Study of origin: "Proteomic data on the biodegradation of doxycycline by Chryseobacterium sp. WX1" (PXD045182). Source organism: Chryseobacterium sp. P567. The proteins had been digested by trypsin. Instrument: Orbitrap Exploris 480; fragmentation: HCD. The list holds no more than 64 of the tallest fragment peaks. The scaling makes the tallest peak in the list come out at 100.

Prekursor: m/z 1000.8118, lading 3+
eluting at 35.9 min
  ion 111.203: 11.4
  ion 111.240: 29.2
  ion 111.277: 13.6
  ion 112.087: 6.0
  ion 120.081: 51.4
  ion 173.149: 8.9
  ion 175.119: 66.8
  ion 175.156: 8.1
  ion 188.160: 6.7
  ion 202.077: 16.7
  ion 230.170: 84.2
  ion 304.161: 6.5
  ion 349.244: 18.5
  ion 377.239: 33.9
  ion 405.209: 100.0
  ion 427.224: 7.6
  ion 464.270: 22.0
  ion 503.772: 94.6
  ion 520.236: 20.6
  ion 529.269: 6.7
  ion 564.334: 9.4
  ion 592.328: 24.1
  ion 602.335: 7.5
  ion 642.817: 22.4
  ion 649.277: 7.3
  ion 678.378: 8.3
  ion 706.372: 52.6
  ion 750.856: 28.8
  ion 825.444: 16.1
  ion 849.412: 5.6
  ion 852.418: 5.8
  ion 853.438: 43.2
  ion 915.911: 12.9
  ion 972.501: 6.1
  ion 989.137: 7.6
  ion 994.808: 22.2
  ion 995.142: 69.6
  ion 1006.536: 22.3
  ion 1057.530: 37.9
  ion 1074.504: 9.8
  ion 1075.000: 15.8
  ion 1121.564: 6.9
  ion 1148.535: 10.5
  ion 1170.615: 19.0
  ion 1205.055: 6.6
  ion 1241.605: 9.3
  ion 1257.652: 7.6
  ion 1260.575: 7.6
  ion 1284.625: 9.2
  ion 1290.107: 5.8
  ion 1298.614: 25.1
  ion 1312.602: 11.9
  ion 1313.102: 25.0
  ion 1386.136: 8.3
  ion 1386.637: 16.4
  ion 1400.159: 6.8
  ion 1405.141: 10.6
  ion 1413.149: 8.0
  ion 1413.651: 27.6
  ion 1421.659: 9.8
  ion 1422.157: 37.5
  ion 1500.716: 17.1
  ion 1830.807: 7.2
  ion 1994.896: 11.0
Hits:
1. (+229.16)-FSQNFFGLSNESEYDK(+229.16)EDTER (prob. 0.99)
Cleavages seen: 17 of 20
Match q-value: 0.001
Neutral mass: 2999.414 Da
Residues the ladder does not order: F6-G7, N10-E11, S12-E13
What each peak is: 112.087 = imm. R-NH3; 120.081 = imm. F; 175.119 = y1; 230.170 = intact tag; 304.161 = y2; 349.244 = a1; 377.239 = b1; 405.209 = y3; 464.270 = b2; 503.772 = y6^2+; 520.236 = y4; 564.334 = a3; 592.328 = b3; 602.335 = int(DK(+229.16)E); 642.817 = y8^2+; 649.277 = y5; 678.378 = a4; 706.372 = b4; 750.856 = y10^2+; 825.444 = a5; 853.438 = b5; 915.911 = y13^2+; 994.808 = precursor-H2O^3+; 995.142 = precursor-NH3^3+; 1006.536 = y6; 1057.530 = b7; 1074.504 = y16^2+; 1075.000 = y16^2+ iso1; 1121.564 = y7; 1170.615 = b8; 1205.055 = y18^2+; 1257.652 = b9; 1260.575 = y19-NH3^2+; 1284.625 = y8; 1290.107 = b18-NH3^2+; 1298.614 = b18^2+; 1312.602 = y20^2+; 1313.102 = y20^2+ iso1; 1405.141 = b20-NH3^2+; 1500.716 = precursor^2+; 1830.807 = y13; 1994.896 = b15